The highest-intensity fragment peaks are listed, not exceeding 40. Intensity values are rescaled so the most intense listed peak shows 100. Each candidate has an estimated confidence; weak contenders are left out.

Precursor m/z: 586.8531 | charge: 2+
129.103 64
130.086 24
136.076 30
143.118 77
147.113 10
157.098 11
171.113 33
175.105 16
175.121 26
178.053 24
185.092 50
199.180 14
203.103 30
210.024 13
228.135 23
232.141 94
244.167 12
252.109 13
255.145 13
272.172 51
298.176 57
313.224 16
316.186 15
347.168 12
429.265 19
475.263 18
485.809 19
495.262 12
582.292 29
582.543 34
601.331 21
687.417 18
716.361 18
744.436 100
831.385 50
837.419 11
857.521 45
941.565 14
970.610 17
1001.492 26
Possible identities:
  TTLLGVLKDGR [0.99]
Modified residues: none
Chemical formula: C51H93N15O16
Monoisotopic mass: 1171.6925 Da
Precursor mass error: -0.7 ppm
Share of listed intensity explained: 51%
Backbone bonds with an ion: 8 of 10
Protein match: Small COPII coat GTPase SAR1A (sarA, Q559R0)
Protein positions: 34-44
Species: Dictyostelium discoideum
Measured neutral mass: 1171.692 Da
Residues the ladder does not order: V6-L7
Fragment annotation:
129.103 64 int(GV-CO)
130.086 24 none
136.076 30 none
143.118 77 none
147.113 10 none
157.098 11 int(GV)
171.113 33 none
175.105 16 a2
175.121 26 y1
178.053 24 none
185.092 50 b2-H2O
199.180 14 none
203.103 30 b2
210.024 13 none
228.135 23 none
232.141 94 y2
244.167 12 none
252.109 13 none
255.145 13 none
272.172 51 none
298.176 57 b3-H2O
313.224 16 none
316.186 15 b3
347.168 12 y3
429.265 19 none
475.263 18 y4
485.809 19 y9++
495.262 12 none
582.292 29 none
582.543 34 none
601.331 21 none
687.417 18 y6
716.361 18 none
744.436 100 y7
831.385 50 none
837.419 11 none
857.521 45 y8
941.565 14 b9
970.610 17 y9
1001.492 26 none
Another precursor seems to contribute: GLGIDDSLEPR [z=2] - 171.113 -> b2; 228.135 -> b3; 272.172 -> y2; 601.331 -> y5; 716.361 -> y6; 831.385 -> y7; 1001.492 -> y9

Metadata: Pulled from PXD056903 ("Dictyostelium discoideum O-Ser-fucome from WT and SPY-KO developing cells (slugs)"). The sample material stems from Dictyostelium discoideum. Experimental condition: strain: AX3; genotype: wild type; treatment: immunoprecipitation with anti-O-Ser-fucose antibody; extract: anti-FOS immunoprecipitate. The protease here was trypsin. Acquired on Q Exactive Plus with HCD.